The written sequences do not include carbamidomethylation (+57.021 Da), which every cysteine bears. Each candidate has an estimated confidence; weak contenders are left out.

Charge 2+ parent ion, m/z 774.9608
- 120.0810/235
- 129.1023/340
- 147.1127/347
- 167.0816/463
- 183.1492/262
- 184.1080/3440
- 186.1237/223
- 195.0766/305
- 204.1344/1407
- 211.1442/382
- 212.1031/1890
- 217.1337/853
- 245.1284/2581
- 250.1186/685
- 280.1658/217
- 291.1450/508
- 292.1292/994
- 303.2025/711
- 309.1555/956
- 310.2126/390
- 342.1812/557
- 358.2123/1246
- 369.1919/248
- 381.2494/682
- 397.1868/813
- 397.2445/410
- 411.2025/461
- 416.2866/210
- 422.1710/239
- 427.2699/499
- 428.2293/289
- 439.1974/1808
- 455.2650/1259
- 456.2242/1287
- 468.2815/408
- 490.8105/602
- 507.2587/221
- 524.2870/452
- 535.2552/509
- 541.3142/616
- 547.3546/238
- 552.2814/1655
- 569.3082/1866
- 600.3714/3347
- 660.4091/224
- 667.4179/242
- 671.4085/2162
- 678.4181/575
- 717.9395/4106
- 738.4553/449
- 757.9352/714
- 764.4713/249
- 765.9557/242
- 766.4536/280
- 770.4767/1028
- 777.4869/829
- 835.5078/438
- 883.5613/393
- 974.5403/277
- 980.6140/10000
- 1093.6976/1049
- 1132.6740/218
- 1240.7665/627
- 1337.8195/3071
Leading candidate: NPPFLPLVAPSLVGK (0.99)
Molecular formula: C75H121N17O18 | Calculated mass: 1547.9076 Da | Mass error: -0.3 ppm | Intensity explained: 86% | Backbone bonds with an ion: 13 of 14 | Taxon: Synechocystis sp. | Observed mass: 1547.907 Da
Explained peaks:
- 120.0810/235 [Imm-F]
- 129.1023/340 [y1-H2O]
- 147.1127/347 [y1]
- 167.0816/463 [unassigned]
- 183.1492/262 [int LP-CO]
- 184.1080/3440 [a2]
- 186.1237/223 [y2-H2O]
- 195.0766/305 [b2-NH3]
- 204.1344/1407 [y2]
- 211.1442/382 [int LP]
- 212.1031/1890 [b2]
- 217.1337/853 [int PF-CO]
- 245.1284/2581 [int PF]
- 250.1186/685 [unassigned]
- 280.1658/217 [unassigned]
- 291.1450/508 [b3-H2O]
- 292.1292/994 [b3-NH3]
- 303.2025/711 [y3]
- 309.1555/956 [b3]
- 310.2126/390 [int PLV]
- 342.1812/557 [int PPF]
- 358.2123/1246 [int PFL]
- 369.1919/248 [unassigned]
- 381.2494/682 [int PLVA]
- 397.1868/813 [unassigned]
- 397.2445/410 [int PSLV]
- 411.2025/461 [unassigned]
- 416.2866/210 [y4]
- 422.1710/239 [unassigned]
- 427.2699/499 [unassigned]
- 428.2293/289 [a4]
- 439.1974/1808 [b4-NH3]
- 455.2650/1259 [int PPFL]
- 456.2242/1287 [b4]
- 468.2815/408 [unassigned]
- 490.8105/602 [y10++]
- 507.2587/221 [unassigned]
- 524.2870/452 [unassigned]
- 535.2552/509 [unassigned]
- 541.3142/616 [a5]
- 547.3546/238 [y11++]
- 552.2814/1655 [b5-NH3]
- 569.3082/1866 [b5]
- 600.3714/3347 [y6]
- 660.4091/224 [y13-H2O++]
- 667.4179/242 [int PFLPLV]
- 671.4085/2162 [y7]
- 678.4181/575 [unassigned]
- 717.9395/4106 [y14++]
- 738.4553/449 [unassigned]
- 757.9352/714 [unassigned]
- 764.4713/249 [unassigned]
- 765.9557/242 [parent-H2O++]
- 766.4536/280 [parent-NH3++]
- 770.4767/1028 [y8]
- 777.4869/829 [unassigned]
- 835.5078/438 [unassigned]
- 883.5613/393 [y9]
- 974.5403/277 [unassigned]
- 980.6140/10000 [y10]
- 1093.6976/1049 [y11]
- 1132.6740/218 [unassigned]
- 1240.7665/627 [y12]
- 1337.8195/3071 [y13]

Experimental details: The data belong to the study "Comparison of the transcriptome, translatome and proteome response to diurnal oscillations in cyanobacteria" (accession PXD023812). The specimen is from Synechocystis sp. PCC 6803 substr. GT-I. Sample details: strain: PCC 6803 substrain GT-I; material: cells; medium: BG-11; setting: turbidostat photobioreactor, artificial day-night light regime, 7% CO2. Digested with trypsin. Spectra were recorded on Q Exactive HF using HCD fragmentation.